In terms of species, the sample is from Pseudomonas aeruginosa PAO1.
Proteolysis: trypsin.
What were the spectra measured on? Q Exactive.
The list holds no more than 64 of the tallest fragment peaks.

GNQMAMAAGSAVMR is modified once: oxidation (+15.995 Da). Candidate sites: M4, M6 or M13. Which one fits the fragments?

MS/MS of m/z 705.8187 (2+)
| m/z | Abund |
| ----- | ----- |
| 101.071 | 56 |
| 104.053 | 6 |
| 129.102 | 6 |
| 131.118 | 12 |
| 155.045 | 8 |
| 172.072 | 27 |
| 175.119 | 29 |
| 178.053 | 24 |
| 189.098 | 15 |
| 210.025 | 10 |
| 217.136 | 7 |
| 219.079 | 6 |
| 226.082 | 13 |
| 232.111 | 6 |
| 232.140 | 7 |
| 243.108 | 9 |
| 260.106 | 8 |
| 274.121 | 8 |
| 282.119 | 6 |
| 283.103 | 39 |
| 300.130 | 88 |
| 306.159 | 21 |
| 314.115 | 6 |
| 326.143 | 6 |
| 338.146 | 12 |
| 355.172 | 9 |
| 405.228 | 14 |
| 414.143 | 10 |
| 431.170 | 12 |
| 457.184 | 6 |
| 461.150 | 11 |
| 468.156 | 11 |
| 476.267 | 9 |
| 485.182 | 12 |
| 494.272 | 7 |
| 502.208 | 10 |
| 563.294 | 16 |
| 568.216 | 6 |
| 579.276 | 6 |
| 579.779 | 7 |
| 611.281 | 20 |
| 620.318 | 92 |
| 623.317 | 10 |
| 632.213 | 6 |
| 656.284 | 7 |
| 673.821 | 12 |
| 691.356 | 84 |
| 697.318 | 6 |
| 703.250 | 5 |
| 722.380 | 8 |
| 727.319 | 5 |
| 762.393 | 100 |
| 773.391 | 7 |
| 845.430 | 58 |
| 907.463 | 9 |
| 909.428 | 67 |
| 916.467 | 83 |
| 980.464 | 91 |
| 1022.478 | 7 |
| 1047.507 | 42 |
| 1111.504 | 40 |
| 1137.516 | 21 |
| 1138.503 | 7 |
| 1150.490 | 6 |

The answer is M6, corresponding to GNQMAM[Oxidation]AAGSAVMR. The signal assigned to b4 at 431.170, y9 at 909.428 and y10 at 980.464 is compatible with M6 and not with M4. Compatible with y6 at 620.318, y7 at 691.356 and y8 at 762.393: M6. Not compatible: M13.

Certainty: high, 99%
Marked peaks:
ion	m/z
y1	175.12
y2	306.16
y3	405.23
y4	476.27
y5	563.29
y6	620.32
y7	691.36
y8	762.39
y9	909.43
y10	980.46
y11	1111.50
b2	172.07
b3	300.13
b4	431.17
b5	502.21
y9-CH4SO	845.43
y10-CH4SO	916.47
y11-CH4SO	1047.51
y12-H2O^2	611.28
b2-NH3	155.05
b3-H2O	282.12
b3-NH3	283.10
b4-NH3	414.14
b5-NH3	485.18
b6-NH3	632.21
b7-CH4SO	656.28
b7-NH3	703.25
b8-CH4SO	727.32
precursor-CH4SO^2	673.82
int AM[Oxidation]	219.08
int QM-CO	232.11
int NQ	243.11
int QM	260.11
Q immonium	101.07
M immonium	104.05